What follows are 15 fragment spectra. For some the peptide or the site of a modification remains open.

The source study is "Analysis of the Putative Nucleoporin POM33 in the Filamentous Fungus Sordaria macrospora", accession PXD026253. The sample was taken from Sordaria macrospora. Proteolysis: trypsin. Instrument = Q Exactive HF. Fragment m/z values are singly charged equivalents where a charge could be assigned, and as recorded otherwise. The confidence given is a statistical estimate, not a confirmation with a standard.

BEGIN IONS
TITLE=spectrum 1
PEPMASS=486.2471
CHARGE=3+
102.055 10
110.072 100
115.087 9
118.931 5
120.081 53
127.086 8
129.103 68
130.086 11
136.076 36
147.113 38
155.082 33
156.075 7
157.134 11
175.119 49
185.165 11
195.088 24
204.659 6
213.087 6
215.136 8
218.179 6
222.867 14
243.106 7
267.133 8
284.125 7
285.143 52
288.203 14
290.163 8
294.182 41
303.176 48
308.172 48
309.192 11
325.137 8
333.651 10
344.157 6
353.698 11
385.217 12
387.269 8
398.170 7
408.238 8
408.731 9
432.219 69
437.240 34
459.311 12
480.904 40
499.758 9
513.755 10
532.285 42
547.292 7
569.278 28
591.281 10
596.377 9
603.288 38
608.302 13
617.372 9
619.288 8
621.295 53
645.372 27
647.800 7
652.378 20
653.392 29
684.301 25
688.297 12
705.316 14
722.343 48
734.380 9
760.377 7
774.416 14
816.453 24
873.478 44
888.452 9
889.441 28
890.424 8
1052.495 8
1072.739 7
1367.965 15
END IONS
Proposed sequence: LRDFLENHEGAR, probability 0.99
Annotated peaks: immonium E = 102.055, immonium H = 110.072, immonium F = 120.081, b2-NH3²⁺ = 127.086, y1 = 175.119, y5²⁺ = 285.143, y3 = 303.176, y6-NH3²⁺ = 333.651, b3 = 385.217, y7-NH3²⁺ = 398.170, y4 = 432.219, b4 = 532.285, y5 = 569.278, a5 = 617.372, b5 = 645.372, b6 = 774.416, b7 = 888.452

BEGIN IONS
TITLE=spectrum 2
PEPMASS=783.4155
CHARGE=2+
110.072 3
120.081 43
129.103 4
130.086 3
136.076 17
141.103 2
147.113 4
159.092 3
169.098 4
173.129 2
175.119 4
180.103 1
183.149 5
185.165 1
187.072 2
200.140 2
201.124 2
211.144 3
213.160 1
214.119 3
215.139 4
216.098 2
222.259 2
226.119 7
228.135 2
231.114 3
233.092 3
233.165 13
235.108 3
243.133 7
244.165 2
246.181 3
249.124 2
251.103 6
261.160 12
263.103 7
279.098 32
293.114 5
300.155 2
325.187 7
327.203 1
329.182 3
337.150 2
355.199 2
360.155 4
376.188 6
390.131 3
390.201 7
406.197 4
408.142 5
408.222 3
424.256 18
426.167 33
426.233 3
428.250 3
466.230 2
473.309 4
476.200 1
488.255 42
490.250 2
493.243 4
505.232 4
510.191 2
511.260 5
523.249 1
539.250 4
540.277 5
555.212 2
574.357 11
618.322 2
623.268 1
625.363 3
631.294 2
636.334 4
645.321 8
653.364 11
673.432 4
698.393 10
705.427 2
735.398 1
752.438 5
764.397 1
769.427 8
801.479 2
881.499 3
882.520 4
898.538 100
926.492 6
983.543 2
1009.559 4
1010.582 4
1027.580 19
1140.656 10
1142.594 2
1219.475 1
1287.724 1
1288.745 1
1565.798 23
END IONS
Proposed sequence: YDFLEPQVTNLVK, probability 0.99
Annotated peaks: immonium F = 120.081, y1-H2O = 129.103, y1-NH3 = 130.086, immonium Y = 136.076, y1 = 147.113, internal-VT-CO = 173.129, internal-LV-CO = 185.165, internal-QV-CO = 200.140, internal-VT = 201.124, internal-LV = 213.160, internal-LE-CO = 215.139, internal-TN = 216.098, internal-PQ = 226.119, internal-QV = 228.135, internal-FL-CO = 233.165, internal-DF-CO = 235.108, internal-LE = 243.133, y2 = 246.181, a2 = 251.103, internal-FL = 261.160, internal-DF = 263.103, b2 = 279.098, internal-PQV = 325.187, internal-NLV = 327.203, internal-QVT = 329.182, internal-DFL = 376.188, internal-FLE = 390.201, b3 = 426.167, internal-PQVT = 426.233, internal-VTNL = 428.250, y4 = 473.309, internal-DFLE = 505.232, b4 = 539.250, internal-PQVTN = 540.277, y5 = 574.357, internal-PQVTNL = 653.364, y6 = 673.432, y7 = 801.479, y8 = 898.538, y9-H2O = 1009.559, y9 = 1027.580, y10 = 1140.656, y11 = 1287.724

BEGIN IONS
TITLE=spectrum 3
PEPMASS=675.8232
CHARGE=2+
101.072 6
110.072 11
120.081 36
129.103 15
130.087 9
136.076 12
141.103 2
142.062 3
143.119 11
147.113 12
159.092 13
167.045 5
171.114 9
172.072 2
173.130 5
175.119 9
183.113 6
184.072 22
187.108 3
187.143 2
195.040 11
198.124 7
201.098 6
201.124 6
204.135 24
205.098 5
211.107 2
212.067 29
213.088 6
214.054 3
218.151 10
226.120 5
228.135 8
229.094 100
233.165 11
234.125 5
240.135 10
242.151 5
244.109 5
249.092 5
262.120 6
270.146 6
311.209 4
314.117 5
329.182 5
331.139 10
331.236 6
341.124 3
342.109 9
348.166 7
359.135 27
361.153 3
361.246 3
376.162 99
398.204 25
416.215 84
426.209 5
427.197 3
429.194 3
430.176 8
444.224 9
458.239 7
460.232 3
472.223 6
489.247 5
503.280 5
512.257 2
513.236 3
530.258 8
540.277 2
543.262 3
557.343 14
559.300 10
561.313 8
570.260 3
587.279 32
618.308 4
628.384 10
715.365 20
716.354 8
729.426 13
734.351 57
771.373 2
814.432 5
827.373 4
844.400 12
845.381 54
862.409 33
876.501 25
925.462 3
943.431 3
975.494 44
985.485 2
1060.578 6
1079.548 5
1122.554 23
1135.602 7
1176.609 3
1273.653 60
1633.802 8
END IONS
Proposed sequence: NNFIQFGNPDGK, probability 0.99
Annotated peaks: immonium Q = 101.072, immonium F = 120.081, y1-H2O = 129.103, y1-NH3 = 130.087, y1 = 147.113, internal-GN = 172.072, y2-NH3 = 187.108, a2 = 201.098, y2 = 204.135, internal-FG = 205.098, b2-NH3 = 212.067, internal-PD = 213.088, b2 = 229.094, internal-NF-CO = 234.125, internal-IQ = 242.151, internal-NF = 262.120, a3 = 348.166, b3-NH3 = 359.135, b3 = 376.162, y4-H2O = 398.204, y4 = 416.215, b4-NH3 = 472.223, b4 = 489.247, y5-NH3 = 513.236, y5 = 530.258, y6 = 587.279, y7 = 734.351, y8-H2O = 844.400, y8-NH3 = 845.381, y8 = 862.409, y9 = 975.494, y10 = 1122.554

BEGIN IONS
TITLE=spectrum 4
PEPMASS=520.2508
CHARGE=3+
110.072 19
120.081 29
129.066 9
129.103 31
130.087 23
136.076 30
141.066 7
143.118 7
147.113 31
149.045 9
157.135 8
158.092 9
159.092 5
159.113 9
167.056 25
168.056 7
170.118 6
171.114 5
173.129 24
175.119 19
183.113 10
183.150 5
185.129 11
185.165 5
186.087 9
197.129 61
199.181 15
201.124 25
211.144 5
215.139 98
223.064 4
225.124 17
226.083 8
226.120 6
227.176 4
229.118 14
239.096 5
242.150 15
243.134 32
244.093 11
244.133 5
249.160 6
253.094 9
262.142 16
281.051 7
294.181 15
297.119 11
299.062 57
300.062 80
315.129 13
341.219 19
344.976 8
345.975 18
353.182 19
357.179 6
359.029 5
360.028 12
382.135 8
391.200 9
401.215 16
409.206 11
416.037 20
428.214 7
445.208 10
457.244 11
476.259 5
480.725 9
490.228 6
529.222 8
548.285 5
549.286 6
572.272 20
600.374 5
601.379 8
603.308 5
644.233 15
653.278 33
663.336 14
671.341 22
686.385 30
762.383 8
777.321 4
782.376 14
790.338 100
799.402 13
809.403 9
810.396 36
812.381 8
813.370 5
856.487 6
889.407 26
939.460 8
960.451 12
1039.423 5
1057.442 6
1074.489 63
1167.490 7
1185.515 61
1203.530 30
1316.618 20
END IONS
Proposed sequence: ELLENAVHDEFDK, probability 0.99
Annotated peaks: immonium H = 110.072, immonium F = 120.081, y1-H2O = 129.103, y1-NH3 = 130.087, y1 = 147.113, a2 = 215.139, b2-H2O = 225.124, b2 = 243.134, y2 = 262.142, internal-ENA-H2O = 297.119, internal-ENA = 315.129, internal-LEN = 357.179, internal-HDE = 382.135, y3-H2O = 391.200, y3 = 409.206, internal-LENA = 428.214, y7²⁺ = 445.208, y8²⁺ = 480.725, y5 = 653.278, y6 = 790.338, y7 = 889.407, y8 = 960.451, y9 = 1074.489, y10-H2O = 1185.515, y10 = 1203.530, y11 = 1316.618

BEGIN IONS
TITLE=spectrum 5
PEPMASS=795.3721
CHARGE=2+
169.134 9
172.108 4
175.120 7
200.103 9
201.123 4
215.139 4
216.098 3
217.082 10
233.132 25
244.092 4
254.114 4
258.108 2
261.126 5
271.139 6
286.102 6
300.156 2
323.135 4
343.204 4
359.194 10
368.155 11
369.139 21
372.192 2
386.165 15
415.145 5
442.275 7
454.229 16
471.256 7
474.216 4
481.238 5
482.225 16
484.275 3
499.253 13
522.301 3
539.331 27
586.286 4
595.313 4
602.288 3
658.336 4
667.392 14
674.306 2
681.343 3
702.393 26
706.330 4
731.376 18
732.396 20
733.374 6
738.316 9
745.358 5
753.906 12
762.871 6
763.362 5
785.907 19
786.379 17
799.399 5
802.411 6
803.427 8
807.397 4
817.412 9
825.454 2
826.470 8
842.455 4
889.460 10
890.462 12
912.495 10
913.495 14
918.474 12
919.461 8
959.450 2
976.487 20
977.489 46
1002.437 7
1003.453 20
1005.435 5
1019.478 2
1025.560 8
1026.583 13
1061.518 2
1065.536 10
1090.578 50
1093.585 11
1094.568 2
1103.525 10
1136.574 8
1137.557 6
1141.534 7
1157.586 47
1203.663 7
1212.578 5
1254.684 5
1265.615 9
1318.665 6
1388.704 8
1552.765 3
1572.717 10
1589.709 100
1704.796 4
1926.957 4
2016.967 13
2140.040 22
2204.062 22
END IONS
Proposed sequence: TDSEPAM(ox)ALLADPDK, probability 0.90
Annotated peaks: b2 = 217.082, b3-H2O = 286.102, y3 = 359.194, b4-H2O = 415.145, y4 = 474.216, y6 = 658.336, prec-H2O²⁺ = 786.379, y8 = 842.455, y11-CH4SO = 1093.585, y11 = 1157.586

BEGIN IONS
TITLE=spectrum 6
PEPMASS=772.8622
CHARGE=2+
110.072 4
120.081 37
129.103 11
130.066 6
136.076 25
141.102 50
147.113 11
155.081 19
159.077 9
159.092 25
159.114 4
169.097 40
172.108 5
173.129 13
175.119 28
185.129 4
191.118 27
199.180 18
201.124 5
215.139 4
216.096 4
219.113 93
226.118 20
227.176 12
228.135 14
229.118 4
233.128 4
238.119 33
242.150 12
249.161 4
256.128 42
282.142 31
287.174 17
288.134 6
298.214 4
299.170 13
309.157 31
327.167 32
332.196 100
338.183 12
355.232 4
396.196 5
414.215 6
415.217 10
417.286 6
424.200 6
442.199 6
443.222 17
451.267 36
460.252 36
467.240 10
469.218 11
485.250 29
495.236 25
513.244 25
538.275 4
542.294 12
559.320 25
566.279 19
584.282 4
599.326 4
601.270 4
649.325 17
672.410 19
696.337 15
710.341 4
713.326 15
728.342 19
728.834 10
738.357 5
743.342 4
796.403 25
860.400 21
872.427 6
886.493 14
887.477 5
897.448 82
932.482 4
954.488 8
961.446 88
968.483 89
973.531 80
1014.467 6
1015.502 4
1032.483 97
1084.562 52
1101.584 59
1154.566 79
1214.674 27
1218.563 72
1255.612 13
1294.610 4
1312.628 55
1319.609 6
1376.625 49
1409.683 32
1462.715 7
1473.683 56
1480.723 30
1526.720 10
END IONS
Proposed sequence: APGTWATFM(ox)DIYR, probability 0.99
Annotated peaks: immonium F = 120.081, immonium Y = 136.076, a2 = 141.102, immonium W = 159.092, b2 = 169.097, y1 = 175.119, b3 = 226.118, internal-PGT-H2O = 238.119, internal-PGT = 256.128, a4 = 299.170, b4-H2O = 309.157, b4 = 327.167, y2 = 338.183, y3 = 451.267, a5 = 485.250, b5-H2O = 495.236, b5 = 513.244, b6 = 584.282, y9-NH3²⁺ = 601.270, y5 = 713.326, y12-H2O²⁺ = 728.342, y12-NH3²⁺ = 728.834, y6-CH4SO = 796.403, y6 = 860.400, y7-CH4SO = 897.448, y7 = 961.446, y8-CH4SO = 968.483, y8-H2O = 1014.467, y8 = 1032.483, y9-CH4SO = 1154.566, y9 = 1218.563, y10-CH4SO = 1255.612, y11-CH4SO = 1312.628, y10 = 1319.609, y11 = 1376.625, y12-CH4SO = 1409.683, y12 = 1473.683

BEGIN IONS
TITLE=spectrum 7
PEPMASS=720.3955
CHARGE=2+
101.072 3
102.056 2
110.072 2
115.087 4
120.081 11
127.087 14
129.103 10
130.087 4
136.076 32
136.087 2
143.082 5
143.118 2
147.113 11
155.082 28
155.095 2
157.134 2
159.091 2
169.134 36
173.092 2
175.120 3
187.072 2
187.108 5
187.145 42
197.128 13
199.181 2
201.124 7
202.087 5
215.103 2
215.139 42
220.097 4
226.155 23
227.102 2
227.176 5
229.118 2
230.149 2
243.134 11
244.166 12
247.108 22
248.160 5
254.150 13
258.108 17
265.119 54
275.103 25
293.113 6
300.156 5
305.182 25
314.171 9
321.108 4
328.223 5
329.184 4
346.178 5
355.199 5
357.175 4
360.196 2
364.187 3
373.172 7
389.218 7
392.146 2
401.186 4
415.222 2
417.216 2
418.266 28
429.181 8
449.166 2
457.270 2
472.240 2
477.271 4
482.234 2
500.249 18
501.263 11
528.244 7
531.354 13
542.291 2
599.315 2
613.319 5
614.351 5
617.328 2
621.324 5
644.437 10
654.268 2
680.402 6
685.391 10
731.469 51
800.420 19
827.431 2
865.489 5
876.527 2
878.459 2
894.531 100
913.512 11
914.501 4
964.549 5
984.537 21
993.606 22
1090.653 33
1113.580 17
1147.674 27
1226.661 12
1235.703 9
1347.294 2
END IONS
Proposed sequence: EYGPVYSLILGTK, probability 0.99
Annotated peaks: a1 = 102.056, internal-GP-CO = 127.087, y1-H2O = 129.103, y1-NH3 = 130.087, immonium Y = 136.076, y1 = 147.113, internal-GP = 155.082, internal-PV-CO = 169.134, internal-PV = 197.128, internal-LI-CO = 199.181, internal-SL = 201.124, internal-LI = 227.176, y2-H2O = 230.149, y2 = 248.160, internal-GPV = 254.150, a2 = 265.119, b2-H2O = 275.103, b2 = 293.113, y3 = 305.182, internal-YSL-H2O = 346.178, internal-YSL = 364.187, internal-YGPV = 417.216, y4 = 418.266, b4-H2O = 429.181, internal-YSLI = 477.271, b5-H2O = 528.244, y5 = 531.354, y6 = 644.437, y7 = 731.469, y8-H2O = 876.527, y8 = 894.531, y9 = 993.606, y10 = 1090.653, y11 = 1147.674

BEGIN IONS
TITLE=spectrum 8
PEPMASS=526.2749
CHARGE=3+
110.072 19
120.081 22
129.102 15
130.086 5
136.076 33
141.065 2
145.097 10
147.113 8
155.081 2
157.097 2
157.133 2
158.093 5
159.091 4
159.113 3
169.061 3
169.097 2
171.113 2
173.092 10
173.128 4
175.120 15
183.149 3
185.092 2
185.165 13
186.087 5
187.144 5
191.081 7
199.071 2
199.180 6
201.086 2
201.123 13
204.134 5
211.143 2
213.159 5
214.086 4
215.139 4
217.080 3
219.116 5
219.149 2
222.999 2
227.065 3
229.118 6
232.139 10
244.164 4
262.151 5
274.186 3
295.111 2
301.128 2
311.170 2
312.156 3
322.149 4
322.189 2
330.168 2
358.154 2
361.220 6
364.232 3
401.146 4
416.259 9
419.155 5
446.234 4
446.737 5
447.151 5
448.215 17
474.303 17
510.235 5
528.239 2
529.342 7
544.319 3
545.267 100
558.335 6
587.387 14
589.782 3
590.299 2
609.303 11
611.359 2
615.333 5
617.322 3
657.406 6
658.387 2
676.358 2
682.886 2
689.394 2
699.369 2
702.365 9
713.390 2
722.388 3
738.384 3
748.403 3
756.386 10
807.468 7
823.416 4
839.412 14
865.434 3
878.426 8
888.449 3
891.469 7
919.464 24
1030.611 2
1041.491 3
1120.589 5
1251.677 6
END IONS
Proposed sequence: TALLHYGYIPSEGR, probability 0.99
Annotated peaks: immonium H = 110.072, immonium Y = 136.076, a2 = 145.097, b2-H2O = 155.081, y1-NH3 = 158.093, b2 = 173.092, y1 = 175.120, y2 = 232.139, internal-LLH = 364.232, y4 = 448.215, y5-NH3 = 528.239, y5 = 545.267, y10²⁺ = 589.782, b6 = 699.369, y13²⁺ = 738.384, y8 = 878.426, a8 = 891.469, b8 = 919.464, y9 = 1041.491

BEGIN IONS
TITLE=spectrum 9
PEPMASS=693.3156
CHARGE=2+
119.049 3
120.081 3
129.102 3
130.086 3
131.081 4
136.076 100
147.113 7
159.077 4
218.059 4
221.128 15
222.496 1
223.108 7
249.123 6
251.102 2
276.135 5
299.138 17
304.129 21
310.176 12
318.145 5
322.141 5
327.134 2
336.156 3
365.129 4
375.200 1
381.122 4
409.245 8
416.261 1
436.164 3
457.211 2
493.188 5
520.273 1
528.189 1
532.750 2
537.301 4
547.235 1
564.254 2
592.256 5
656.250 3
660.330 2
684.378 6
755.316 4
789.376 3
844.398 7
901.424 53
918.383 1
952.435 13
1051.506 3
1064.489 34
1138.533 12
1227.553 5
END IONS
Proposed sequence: ASYYGC(cam)FQVYK, probability 0.99
Annotated peaks: immonium F = 120.081, y1-H2O = 129.102, y1-NH3 = 130.086, a2 = 131.081, immonium Y = 136.076, y1 = 147.113, b2 = 159.077, internal-GC(cam) = 218.059, internal-SY-CO = 223.108, internal-SY = 251.102, internal-FQ = 276.135, internal-YY-CO = 299.138, b3-H2O = 304.129, y2 = 310.176, b3 = 322.141, internal-YY = 327.134, internal-GC(cam)F = 365.129, internal-FQV = 375.200, internal-YGC(cam) = 381.122, y3 = 409.245, internal-C(cam)FQ = 436.164, internal-GC(cam)FQ = 493.188, y4-NH3 = 520.273, internal-YGC(cam)F = 528.189, y8²⁺ = 532.750, y4 = 537.301, y5 = 684.378, y6 = 844.398, y7 = 901.424, y8 = 1064.489, y9 = 1227.553

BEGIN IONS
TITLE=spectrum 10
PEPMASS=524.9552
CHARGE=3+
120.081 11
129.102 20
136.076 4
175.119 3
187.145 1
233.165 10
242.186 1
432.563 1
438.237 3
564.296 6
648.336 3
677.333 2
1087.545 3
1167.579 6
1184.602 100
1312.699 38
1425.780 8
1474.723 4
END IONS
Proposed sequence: FLKPAEREEIANR, probability 0.90
Annotated peaks: immonium F = 120.081, y1 = 175.119, a2 = 233.165, internal-LK = 242.186, y11³⁺ = 438.237, y11-NH3²⁺ = 648.336, y9 = 1087.545, y10-NH3 = 1167.579, y10 = 1184.602, y11 = 1312.699, y12 = 1425.780

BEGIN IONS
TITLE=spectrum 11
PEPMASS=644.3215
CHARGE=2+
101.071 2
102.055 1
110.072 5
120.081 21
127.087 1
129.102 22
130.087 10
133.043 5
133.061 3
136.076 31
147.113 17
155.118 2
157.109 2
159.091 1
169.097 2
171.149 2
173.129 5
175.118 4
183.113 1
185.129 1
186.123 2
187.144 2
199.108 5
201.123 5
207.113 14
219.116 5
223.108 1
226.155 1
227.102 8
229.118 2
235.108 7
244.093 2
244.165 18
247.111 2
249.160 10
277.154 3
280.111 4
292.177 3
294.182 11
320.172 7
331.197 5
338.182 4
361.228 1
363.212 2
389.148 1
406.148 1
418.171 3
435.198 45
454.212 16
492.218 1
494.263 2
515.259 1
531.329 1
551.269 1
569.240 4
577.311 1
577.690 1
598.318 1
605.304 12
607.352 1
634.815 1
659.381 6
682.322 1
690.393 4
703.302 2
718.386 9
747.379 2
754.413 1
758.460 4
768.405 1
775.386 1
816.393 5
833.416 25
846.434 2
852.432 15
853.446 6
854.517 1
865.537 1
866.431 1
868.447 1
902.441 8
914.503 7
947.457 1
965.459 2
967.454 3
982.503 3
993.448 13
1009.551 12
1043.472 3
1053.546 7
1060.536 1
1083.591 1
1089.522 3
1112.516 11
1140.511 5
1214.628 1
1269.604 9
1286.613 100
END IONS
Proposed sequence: AYANNFLYSPK, probability 0.99
Annotated peaks: immonium F = 120.081, y1-H2O = 129.102, y1-NH3 = 130.087, immonium Y = 136.076, y1 = 147.113, a2 = 207.113, y2-H2O = 226.155, b2 = 235.108, y2 = 244.165, y3 = 331.197, y4 = 494.263, y5 = 607.352, y6 = 754.413, y7 = 868.447, y8-NH3 = 965.459, y8 = 982.503, y9 = 1053.546

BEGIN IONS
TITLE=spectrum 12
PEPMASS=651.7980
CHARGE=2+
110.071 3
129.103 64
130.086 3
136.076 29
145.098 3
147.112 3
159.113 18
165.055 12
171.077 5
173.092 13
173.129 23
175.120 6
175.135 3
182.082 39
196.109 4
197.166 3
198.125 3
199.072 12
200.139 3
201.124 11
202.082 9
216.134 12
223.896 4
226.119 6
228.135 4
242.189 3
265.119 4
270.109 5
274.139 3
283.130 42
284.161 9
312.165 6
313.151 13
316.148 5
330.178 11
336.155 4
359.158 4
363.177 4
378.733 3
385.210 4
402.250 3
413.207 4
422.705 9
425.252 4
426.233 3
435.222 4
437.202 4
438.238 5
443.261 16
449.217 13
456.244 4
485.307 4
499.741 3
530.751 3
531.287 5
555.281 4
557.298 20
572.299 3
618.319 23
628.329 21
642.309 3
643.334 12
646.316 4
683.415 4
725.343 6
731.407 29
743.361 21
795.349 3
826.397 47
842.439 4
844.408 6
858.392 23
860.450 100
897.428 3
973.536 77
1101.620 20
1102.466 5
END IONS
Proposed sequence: SLDEPDDINER, probability 0.90
Annotated peaks: a2 = 173.129, y1 = 175.120, b2 = 201.124, b3 = 316.148, y4 = 531.287, y5 = 646.316, y7 = 858.392, y9 = 1102.466

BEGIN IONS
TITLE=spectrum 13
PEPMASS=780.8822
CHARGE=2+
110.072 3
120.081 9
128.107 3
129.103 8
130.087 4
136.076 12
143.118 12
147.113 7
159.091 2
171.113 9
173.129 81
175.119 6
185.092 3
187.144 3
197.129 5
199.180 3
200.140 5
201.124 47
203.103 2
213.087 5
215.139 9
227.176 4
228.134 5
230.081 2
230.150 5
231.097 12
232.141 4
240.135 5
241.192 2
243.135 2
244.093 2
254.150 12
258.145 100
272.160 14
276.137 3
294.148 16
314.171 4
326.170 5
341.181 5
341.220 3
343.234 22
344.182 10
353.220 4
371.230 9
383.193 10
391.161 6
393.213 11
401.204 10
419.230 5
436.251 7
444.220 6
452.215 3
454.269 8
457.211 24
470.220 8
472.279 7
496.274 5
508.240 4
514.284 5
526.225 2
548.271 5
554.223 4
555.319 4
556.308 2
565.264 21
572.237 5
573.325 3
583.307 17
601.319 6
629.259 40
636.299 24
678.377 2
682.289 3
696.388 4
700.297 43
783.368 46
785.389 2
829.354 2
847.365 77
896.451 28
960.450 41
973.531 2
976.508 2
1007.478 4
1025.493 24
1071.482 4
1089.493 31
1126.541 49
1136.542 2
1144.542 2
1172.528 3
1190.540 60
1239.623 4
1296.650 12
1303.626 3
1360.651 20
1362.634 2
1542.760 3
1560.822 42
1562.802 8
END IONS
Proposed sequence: SLGLTEIFAGDYM(ox)K, probability 0.99
Annotated peaks: immonium F = 120.081, y1-H2O = 129.103, y1-NH3 = 130.087, immonium Y = 136.076, internal-LG-CO = 143.118, y1 = 147.113, internal-LG = 171.113, a2 = 173.129, internal-LT-CO = 187.144, internal-LT-H2O = 197.129, b2 = 201.124, internal-TE-CO = 203.103, internal-TE-H2O = 213.087, internal-LT = 215.139, a3 = 230.150, internal-TE = 231.097, b3-H2O = 240.135, internal-EI = 243.135, internal-AGD = 244.093, internal-GLT-H2O = 254.150, b3 = 258.145, internal-GLT = 272.160, y2-H2O = 276.137, y2 = 294.148, internal-LTE-H2O = 326.170, a4 = 343.234, internal-LTE = 344.182, b4-H2O = 353.220, b4 = 371.230, internal-FAGD = 391.161, y3-CH4SO = 393.213, internal-GLTE = 401.204, b5-H2O = 454.269, y3 = 457.211, b5 = 472.279, y4-CH4SO = 508.240, y4-H2O = 554.223, y5-CH4SO = 565.264, y4 = 572.237, a6 = 573.325, b6-H2O = 583.307, b6 = 601.319, y5 = 629.259, y6-CH4SO = 636.299, y6-H2O = 682.289, b7-H2O = 696.388, y6 = 700.297, y7-CH4SO = 783.368, y7-H2O = 829.354, y7 = 847.365, y8-CH4SO = 896.451, y8 = 960.450, y9-CH4SO = 1025.493, y9-H2O = 1071.482, y9 = 1089.493, y10-CH4SO = 1126.541, y10-H2O = 1172.528, y10 = 1190.540, y11-CH4SO = 1239.623, y12-CH4SO = 1296.650, y11 = 1303.626, y12 = 1360.651

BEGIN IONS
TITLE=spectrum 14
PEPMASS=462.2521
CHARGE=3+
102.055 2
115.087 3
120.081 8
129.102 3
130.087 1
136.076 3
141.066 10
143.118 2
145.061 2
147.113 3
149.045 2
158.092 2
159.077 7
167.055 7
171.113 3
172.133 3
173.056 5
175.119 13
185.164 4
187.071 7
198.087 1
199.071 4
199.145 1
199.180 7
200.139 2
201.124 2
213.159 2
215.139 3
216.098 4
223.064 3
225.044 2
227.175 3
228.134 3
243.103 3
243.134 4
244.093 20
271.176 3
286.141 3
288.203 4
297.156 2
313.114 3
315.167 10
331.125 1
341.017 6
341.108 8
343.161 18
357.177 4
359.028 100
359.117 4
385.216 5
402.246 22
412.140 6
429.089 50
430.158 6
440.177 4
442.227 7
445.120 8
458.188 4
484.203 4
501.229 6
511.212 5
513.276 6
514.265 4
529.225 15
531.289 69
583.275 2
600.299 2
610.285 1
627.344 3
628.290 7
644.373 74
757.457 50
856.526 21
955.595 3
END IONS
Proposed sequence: DGEGLGVGVLQGRK, probability 0.45; DGEGLVGGVLQGRK, probability 0.30; another sequence or form, probability 0.25
Annotated peaks (first sequence): immonium E = 102.055, y1-H2O = 129.102, y1-NH3 = 130.087, a2 = 145.061, y1 = 147.113, b2 = 173.056, a4 = 331.125, b4-H2O = 341.108, b4 = 359.117, a6 = 501.229, b6-H2O = 511.212, b6 = 529.225, a7 = 600.299, b7-H2O = 610.285, b7 = 628.290, y7 = 757.457, y8 = 856.526

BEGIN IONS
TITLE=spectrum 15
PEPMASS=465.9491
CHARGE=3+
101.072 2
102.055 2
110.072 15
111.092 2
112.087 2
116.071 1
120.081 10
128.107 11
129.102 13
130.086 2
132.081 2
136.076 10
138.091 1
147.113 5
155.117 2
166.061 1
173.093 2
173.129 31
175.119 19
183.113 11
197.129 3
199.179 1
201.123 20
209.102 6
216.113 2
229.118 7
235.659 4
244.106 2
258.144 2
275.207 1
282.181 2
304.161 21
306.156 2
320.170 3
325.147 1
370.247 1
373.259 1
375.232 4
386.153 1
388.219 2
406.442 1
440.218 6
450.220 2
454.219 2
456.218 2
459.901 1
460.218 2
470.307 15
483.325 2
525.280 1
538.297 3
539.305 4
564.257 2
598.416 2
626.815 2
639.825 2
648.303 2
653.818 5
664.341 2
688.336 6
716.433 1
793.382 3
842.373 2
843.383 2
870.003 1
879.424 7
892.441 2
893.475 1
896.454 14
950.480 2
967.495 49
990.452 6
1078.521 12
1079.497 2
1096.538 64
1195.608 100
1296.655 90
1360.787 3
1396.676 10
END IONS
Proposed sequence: KQLLPSGTTPVVR, probability 0.90
Annotated peaks: immonium Q = 101.072, immonium R-NH3 = 112.087, b2-H2O²⁺ = 120.081, y1 = 175.119, y4²⁺ = 235.659, b5-NH3²⁺ = 282.181, b3 = 370.247, y3 = 373.259, y4 = 470.307, b4 = 483.325